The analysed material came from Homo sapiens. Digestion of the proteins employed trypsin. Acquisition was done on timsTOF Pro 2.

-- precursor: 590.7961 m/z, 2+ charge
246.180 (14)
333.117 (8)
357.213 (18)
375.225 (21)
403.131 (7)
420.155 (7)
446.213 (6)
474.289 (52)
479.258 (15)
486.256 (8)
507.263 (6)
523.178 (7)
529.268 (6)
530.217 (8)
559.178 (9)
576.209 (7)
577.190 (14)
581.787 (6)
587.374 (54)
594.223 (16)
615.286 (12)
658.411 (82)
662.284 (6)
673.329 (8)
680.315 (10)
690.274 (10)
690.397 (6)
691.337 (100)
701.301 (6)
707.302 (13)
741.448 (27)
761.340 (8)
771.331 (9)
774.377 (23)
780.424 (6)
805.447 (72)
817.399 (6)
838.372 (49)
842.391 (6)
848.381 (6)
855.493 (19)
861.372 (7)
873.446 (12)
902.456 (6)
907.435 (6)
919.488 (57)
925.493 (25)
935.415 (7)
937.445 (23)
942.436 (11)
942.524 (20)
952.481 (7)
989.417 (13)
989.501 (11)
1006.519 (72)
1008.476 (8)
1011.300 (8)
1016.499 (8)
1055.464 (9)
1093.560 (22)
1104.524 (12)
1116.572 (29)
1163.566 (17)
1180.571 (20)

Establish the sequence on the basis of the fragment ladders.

The precursor, m/z 590.7961 with charge state 2+, has neutral mass 1179.578 Da.

For the y series, read from the C-terminus and start from water plus a proton (19.018):
y2 246.180: +227.162 = maybe K + V; order not shown
y3 375.225: +129.045 = E
y4 474.289: +99.064 = V
y5 587.374: +113.085 = L/I
y6 658.411: +71.037 = A
y7 805.447: +147.036 = M(+15.99)
y8 919.488: +114.041 = N
y9 1006.519: +87.031 = S
y10 1093.560: +87.041 = S
Delta mass, final y ion to intact peptide (MH+): 87.02 = S

Beginning at a proton (1.007), read the b ions from the N-terminus:
b? 523.178: +522.171 = an unread stretch
b? 594.223: +71.045 = A
b? 707.302: +113.079 = L/I
b? 935.415: +228.113 = maybe D + L/I, or E + V, or M + P; order not shown
Last b ion to MH+ minus water: 227.16 = maybe K + V; order not shown

What the steps support is SSSNM[Oxidation]ALVE{227.162}; they leave the rest open. Leu and Ile weigh the same, so both are written L.

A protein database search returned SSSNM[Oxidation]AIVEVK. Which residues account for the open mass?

227.162 Da is VK, whose residues add up to 227.163.
Total: 1179.581 Da calculated, 1179.578 Da from the precursor.

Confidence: very high
Annotation:
y6	658.411
y7	805.447
y9	1006.519
y8	919.488
y5	587.374
y4	474.289
y7-CH4SO	741.448
y10	1093.560
y3	375.225
y9-CH4SO	942.524
y8-CH4SO	855.493
y3-H2O	357.213
b6	594.223
y2	246.180
b6-NH3	577.190
b7	707.302
y9-NH3	989.501
b7-NH3	690.274
b6-CH4SO	530.217
internal-SNM[Oxidation]A	420.155
b5	523.178
b9	935.415
b6-H2O	576.209
parent-H2O 2+	581.787
y8-NH3	902.456
Further peaks fit a co-eluting peptide: ATAVM[Oxidation]PDGQFK, 2+, precursor 590.78. Ions: y4 479.258, y6 691.337, y7 838.372, y8 937.445, y9 1008.476